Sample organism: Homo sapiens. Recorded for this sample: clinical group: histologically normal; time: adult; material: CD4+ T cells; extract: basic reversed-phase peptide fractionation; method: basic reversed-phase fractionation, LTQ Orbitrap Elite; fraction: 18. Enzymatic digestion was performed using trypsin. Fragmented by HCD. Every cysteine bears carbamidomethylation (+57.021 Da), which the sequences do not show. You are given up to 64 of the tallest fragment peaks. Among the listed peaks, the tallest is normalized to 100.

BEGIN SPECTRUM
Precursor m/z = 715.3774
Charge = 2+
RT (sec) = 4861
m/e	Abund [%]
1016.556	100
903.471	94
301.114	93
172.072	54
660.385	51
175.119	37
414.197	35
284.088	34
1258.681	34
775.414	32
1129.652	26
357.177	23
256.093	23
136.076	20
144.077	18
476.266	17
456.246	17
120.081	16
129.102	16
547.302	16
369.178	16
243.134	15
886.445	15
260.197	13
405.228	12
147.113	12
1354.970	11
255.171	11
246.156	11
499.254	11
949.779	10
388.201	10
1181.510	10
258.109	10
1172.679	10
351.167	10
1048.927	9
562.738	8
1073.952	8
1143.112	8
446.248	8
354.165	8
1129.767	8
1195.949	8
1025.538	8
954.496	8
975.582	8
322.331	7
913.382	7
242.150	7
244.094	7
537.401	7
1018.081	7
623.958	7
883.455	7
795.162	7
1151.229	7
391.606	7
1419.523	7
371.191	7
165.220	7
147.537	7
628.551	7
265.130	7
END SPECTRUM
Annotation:
175.119  y(1) +R
405.228  y(3) +MV
476.266  y(4) +A
547.302  y(5) +A
660.385  y(6) +L
775.414  y(7) +D
903.471  y(8) +Q
1016.556  y(9) +I
1129.652  y(10) +I
1258.681  y(11) +E
172.072  b(1) +(+43.01)-Q
301.114  b(2) +E
414.197  b(3) +I
883.455  b(7)
954.496  b(8) +A
1025.538  b(9) +A
388.201  y(3)-17
886.445  y(8)-17
284.088  b(2)-17
144.077  a(1)
242.150  internal-IQ
243.134  internal-EI
244.094  internal-QD
357.177  internal-IQD
371.191  internal-DLAA
Potential peptides:
#1 (+43.01)-QEIIQDLAAMVR: confident, 99%
Modified residues: carbamylation on the N-terminus | Precursor mass error: +0.5 ppm | Intensity explained: 66% | Cleavages seen: 10 of 11 | Source protein: Protein argonaute-2 (AGO2, Q9UKV8) | Residues: 636-647 | Organism: Homo sapiens